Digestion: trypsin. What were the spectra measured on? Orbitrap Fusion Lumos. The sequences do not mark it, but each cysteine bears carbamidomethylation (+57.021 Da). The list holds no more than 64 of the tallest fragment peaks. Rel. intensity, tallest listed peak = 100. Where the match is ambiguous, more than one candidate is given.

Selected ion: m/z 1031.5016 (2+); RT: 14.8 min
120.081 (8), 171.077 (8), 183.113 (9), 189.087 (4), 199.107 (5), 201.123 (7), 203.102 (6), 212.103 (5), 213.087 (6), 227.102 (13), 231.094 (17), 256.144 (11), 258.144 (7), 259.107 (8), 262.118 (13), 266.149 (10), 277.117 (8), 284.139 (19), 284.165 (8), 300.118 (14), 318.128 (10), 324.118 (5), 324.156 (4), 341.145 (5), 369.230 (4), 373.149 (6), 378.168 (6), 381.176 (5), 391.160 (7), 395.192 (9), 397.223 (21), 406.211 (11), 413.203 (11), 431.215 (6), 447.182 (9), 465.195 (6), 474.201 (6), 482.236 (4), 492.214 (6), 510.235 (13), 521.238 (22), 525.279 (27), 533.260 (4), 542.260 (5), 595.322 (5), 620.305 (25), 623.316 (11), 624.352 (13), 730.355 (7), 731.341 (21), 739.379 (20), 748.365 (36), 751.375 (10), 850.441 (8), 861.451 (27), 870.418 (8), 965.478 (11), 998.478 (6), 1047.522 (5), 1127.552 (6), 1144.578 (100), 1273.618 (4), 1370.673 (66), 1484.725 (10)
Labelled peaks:
406.211 y3
521.238 y4
620.305 y5
748.365 y6
861.451 y7
1047.522 y8
1144.578 y9
1273.618 y10
1370.673 y11
1484.725 y12
201.123 b2
431.215 b4
258.144 y2-NH3
730.355 y6-H2O
731.341 y6-NH3
1127.552 y9-NH3
183.113 b2-H2O
413.203 b4-H2O
171.077 internal-ST-H2O
189.087 internal-ST
199.107 internal-PE-CO
212.103 internal-NP
227.102 internal-PE
256.144 internal-PW-CO
259.107 internal-EF-H2O
262.118 internal-FN
277.117 internal-EF
284.139 internal-PW
300.118 internal-STE-H2O
318.128 internal-STE
324.156 internal-PEP
341.145 internal-NPE
373.149 internal-EFN-H2O
378.168 internal-TEF
391.160 internal-EFN
397.223 internal-PWI
465.195 internal-STEF
474.201 internal-QVDM
510.235 internal-PEPW
525.279 internal-PWIQ
623.316 internal-PEPWI
624.352 internal-PWIQV
739.379 internal-PWIQVD
751.375 internal-PEPWIQ
120.081 imm F
Match: LSTEFNPEPWIQVDMQK
Confidence: high
Competing matches: -
Molecular formula: C93H140N22O29S
Mass error: +0.4 ppm
Intensity explained: 83%
Backbone bonds with an ion: 12 of 16
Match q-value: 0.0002
Residues the ladder does not order: L1-S2, T3-E4, M15-K17